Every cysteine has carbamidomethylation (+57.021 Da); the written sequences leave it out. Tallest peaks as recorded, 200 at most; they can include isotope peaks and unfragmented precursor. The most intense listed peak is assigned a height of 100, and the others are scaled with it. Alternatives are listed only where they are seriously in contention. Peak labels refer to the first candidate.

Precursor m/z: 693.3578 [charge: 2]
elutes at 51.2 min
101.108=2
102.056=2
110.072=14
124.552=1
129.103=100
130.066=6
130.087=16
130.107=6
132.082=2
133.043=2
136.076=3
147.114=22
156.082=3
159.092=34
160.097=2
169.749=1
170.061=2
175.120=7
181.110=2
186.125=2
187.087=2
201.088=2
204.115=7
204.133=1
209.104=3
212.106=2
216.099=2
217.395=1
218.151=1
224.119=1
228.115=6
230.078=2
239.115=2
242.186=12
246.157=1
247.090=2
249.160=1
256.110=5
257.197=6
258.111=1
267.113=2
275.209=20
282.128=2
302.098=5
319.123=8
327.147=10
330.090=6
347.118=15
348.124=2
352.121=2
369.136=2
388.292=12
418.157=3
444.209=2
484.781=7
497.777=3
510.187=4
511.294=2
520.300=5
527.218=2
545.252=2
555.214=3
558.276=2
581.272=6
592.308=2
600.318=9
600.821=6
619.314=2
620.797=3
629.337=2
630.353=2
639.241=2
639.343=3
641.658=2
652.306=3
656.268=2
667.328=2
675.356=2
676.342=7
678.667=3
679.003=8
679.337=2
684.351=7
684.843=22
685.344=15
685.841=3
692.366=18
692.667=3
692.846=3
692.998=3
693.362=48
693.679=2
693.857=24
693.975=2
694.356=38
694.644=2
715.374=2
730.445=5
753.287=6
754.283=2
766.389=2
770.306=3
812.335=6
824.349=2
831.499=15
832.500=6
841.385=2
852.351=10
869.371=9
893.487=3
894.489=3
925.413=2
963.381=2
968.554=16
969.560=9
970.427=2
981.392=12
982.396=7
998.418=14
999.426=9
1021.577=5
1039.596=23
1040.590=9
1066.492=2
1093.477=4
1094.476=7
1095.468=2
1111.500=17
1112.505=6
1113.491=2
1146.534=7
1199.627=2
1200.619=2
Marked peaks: 129.103 y1-18, 159.092 imm. W, 1039.596 y9, 147.114 y1, 684.843 p-17^2, 275.209 y2, 1111.500 b9, 130.087 y1-17, 968.554 y8, 347.118 b2, 685.344 p-17^2 13C, 831.499 y7, 998.418 b8, 110.072 imm. H, 981.392 b8-17, 242.186 int(LK), 388.292 y3, 852.351 b7-17, 600.318 y10^2, 999.426 b8 13C, 869.371 b7, 969.560 y8 13C, 319.123 a2, 1094.476 b9-17, 982.396 b8-17 13C, 484.781 y8^2, 684.351 p-18^2, 832.500 y7 13C, 1112.505 b9 13C, 130.107 y1-18 13C, 600.821 y10^2 13C, 753.287 b6-17, 257.197 y2-18, 520.300 y9^2, 730.445 y6, 1021.577 y9-18, 685.841 p-17^2 13C2, 555.214 b4, 418.157 b3, 770.306 b6, 209.104 int(AH), 511.294 y9-18^2, 239.115 int(HT), 527.218 a4, 656.268 b5, 348.124 b2 13C, 369.136 int(CAH), 101.108 imm. K, 1199.627 y10, 102.056 imm. E, 970.427 a8, 160.097 imm. W 13C, 133.043 imm. C(cam), 181.110 int(AH-28), 444.209 int(TNVE), 216.099 int(TN), 841.385 a7
Likeliest peptide: WCAHTNVELKK
Reliability: confident
Alternatives: -
Modifications: only the fixed ones | Calculated monoisotopic mass: 1384.6922 Da | Precursor mass error: +6.4 ppm | Explained intensity: 62% | Bonds covered: 10 of 10 | From protein: DNA-dependent protein kinase catalytic subunit (PRKDC, P78527) | Protein positions: 300-310 | Organism: Homo sapiens | Observed mass: 1384.701 Da | Order taken from the database: none

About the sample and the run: The sample analysed here came from Homo sapiens. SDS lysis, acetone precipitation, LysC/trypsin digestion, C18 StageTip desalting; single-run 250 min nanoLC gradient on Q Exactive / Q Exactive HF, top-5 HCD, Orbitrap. Conditions of this sample: material: cell line; strain: IOSE397. Proteolysis: trypsin. Frag. method: HCD.